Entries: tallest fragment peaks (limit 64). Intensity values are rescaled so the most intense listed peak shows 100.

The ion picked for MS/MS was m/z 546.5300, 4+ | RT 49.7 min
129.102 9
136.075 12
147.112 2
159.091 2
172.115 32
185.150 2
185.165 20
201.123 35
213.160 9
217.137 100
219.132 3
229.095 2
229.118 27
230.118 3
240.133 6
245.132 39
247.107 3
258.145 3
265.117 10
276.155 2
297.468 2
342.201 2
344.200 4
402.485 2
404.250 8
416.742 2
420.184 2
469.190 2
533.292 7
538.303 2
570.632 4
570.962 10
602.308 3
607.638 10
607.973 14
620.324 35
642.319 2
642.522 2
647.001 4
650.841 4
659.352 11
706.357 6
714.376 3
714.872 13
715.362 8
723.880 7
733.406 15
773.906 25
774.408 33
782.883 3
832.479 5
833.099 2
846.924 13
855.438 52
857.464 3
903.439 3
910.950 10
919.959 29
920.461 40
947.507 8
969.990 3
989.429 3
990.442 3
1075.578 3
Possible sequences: {"MLVEYTQNQKDVLSEKEK picked at isotope +1": "high, 85%"}
Modified residues: none
Explained intensity: 82%
From protein: Regulation of nuclear pre-mRNA domain-containing protein 1B (RPRD1B, Q9NQG5)
Species: Homo sapiens
Neutral mass: 2182.091 Da (M+1 peak)
Stretches of unproven order: M1-L2, T6-Q7, N8-Q9
Matched peaks: 129.102 -> y1-H2O; 136.075 -> imm Y; 147.112 -> y1; 185.165 -> LV-CO internal; 201.123 -> LS internal; 213.160 -> LV internal; 217.137 -> a2; 229.118 -> VE internal; 245.132 -> b2; 247.107 -> YT-H2O internal; 258.145 -> y2-H2O; 265.117 -> YT internal; 276.155 -> y2; 342.201 -> LVE internal; 344.200 -> b3; 404.250 -> y3; 416.742 -> y7²⁺; 533.292 -> y4; 538.303 -> y9²⁺; 570.632 -> y14³⁺; 570.962 -> y14³⁺ isotope; 602.308 -> y5-H2O; 620.324 -> y5; 650.841 -> y11-NH3²⁺; 659.352 -> y11²⁺; 714.376 -> y12-H2O²⁺; 714.872 -> y12-NH3²⁺; 733.406 -> y6; 773.906 -> y13²⁺; 774.408 -> y13²⁺ isotope; 832.479 -> y7; 846.924 -> y14-NH3²⁺; 855.438 -> y14²⁺; 910.950 -> y15-H2O²⁺; 919.959 -> y15²⁺; 920.461 -> y15²⁺ isotope; 947.507 -> y8

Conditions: The sample comes from Homo sapiens. The proteins had been digested by trypsin. Note that fragmentation was by HCD.